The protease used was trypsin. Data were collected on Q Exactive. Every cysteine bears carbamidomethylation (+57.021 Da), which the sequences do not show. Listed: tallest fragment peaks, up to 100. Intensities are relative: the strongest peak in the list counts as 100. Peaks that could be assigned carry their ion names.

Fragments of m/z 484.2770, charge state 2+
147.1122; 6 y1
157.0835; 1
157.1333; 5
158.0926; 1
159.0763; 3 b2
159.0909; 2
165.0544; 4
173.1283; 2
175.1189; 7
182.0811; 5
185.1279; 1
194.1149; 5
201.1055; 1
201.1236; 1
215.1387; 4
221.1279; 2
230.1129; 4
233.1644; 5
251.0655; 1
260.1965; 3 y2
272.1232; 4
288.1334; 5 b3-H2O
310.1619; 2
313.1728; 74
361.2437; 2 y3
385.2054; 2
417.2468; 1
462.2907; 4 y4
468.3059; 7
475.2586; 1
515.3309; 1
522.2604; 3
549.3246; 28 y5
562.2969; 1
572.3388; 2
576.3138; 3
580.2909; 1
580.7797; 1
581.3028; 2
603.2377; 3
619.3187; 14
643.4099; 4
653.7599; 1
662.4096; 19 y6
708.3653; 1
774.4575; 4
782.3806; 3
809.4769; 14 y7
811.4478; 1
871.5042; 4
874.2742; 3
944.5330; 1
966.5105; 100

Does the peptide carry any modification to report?
No modifications to list.

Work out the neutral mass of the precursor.
A neutral mass of 966.539 Da follows from (m/z − 1.00728) × 2.

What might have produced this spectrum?
  GTFLSTTLK - confident